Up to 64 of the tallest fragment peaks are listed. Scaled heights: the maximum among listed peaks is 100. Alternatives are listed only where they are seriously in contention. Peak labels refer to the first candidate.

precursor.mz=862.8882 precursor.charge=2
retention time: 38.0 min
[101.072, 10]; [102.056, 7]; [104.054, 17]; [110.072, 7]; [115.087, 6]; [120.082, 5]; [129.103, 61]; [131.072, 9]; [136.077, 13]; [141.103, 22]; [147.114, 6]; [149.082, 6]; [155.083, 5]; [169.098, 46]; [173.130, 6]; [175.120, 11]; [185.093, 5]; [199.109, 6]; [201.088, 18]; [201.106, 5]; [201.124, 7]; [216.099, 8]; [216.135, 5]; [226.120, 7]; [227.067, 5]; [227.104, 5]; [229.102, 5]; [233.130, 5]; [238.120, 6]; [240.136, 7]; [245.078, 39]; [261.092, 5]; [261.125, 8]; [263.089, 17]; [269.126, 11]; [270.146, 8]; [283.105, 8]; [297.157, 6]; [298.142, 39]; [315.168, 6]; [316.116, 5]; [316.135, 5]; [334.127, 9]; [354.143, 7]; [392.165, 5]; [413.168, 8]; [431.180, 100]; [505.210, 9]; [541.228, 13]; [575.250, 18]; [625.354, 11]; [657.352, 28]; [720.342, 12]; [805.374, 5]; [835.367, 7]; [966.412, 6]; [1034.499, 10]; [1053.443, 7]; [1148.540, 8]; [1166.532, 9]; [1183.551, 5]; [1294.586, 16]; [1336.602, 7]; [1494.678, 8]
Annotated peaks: 263.089 (y2 +ED); 334.127 (y3 +A); 431.180 (y4 +P); 261.092 (b2 +ME); 575.250 (b5 +KGE); 835.367 (b7 +PY); 966.412 (b8 +M); 1053.443 (b9 +S); 1166.532 (b10 +I); 1294.586 (b11 +Q); 245.078 (y2-18); 316.116 (y3-18); 413.168 (y4-18); 541.228 (y5-18); 297.157 (internal QPA); 298.142 (internal PAE); 315.168 (internal EKG); 392.165 (internal PYM); 720.342 (internal PYMSIQ); 101.072 (immonium Q); 102.056 (immonium E); 104.054 (immonium M); 136.077 (immonium Y)
Candidate peptides:
- MEKGEPYMSIQPAED: almost certain, 99%
Formula: C73H113N17O27S2
Theoretical neutral mass: 1723.7433 Da
Error: +10.7 ppm
Bond coverage: 9 of 14
Source protein: SWI/SNF-related matrix-associated actin-dependent regulator of chromatin subfamily E member 1 (SMARCE1, Q969G3)
Measured neutral mass: 1723.762 Da
Termini: one end was not made by the enzyme
Order not fixed by the main ion series: M1-E2, K3-E5, P6-Y7, E14-D15

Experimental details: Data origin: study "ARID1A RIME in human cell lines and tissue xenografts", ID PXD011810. The sample is from Homo sapiens. Recorded for this sample: treatment: BRG1 immunoprecipitation; extract: chromatin-bound proteins (RIME); method: Q Exactive HF, data-dependent MS2, label-free. The proteins had been digested by trypsin. Fragmentation by HCD.